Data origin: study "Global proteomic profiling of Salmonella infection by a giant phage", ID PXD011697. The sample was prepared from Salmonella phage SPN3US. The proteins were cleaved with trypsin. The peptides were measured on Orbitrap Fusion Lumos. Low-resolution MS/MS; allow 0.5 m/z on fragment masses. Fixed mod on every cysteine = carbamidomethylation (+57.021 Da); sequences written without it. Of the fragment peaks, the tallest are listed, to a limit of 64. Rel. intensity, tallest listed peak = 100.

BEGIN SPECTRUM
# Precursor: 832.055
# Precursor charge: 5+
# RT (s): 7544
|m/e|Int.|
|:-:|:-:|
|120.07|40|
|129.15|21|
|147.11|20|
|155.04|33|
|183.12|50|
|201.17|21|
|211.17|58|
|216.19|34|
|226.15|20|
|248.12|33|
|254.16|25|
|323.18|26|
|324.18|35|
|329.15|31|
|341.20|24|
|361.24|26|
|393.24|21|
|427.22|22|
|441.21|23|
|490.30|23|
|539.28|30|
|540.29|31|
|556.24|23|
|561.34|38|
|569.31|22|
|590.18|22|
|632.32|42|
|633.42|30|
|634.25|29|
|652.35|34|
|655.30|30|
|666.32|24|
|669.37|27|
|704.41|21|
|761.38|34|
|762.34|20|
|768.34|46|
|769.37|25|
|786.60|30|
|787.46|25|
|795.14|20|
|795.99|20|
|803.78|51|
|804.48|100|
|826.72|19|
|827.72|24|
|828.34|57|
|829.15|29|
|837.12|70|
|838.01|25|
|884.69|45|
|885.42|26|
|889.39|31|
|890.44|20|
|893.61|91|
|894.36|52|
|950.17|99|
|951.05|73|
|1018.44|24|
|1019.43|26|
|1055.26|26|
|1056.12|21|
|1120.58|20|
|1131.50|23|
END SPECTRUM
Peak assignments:
y1 +K 147.11
y2 +T 248.12
y3 +L 361.24
y4 +E 490.30
y5 +A 561.34
y6 +A 632.32
y7 +E 761.38
y8 +Q 889.39
y9 +E 1018.44
b2 +LP 211.17
b4 +TE 441.21
b5 +V 540.29
b6 +E 669.37
b7 +V 768.34
b16^2+ 786.60
b17^2+ +T 837.12
b18^2+ +I 893.61
b19^2+ +L 950.17
b21^2+ +PL 1055.26
y1-18 129.15
y21-18^2+ 1120.58
a2 183.12
prec-18^5+ 828.34
imm(F) 120.07
y7 isotope 762.34
b7 isotope 769.37
y8 isotope 890.44
ID: LPTEVEVPVIGGHSGVTILPLLSQIPGVSFTEQEAAELTK (prob. 99%)
Modifications: none; Monoisotopic mass: 4155.2355 Da; Matched intensity: 47%; Backbone bonds with an ion: 19 of 39; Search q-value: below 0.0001; Stretches of unproven order: L1-P2, T3-E4, P8-V16, P20-L21, L22-T31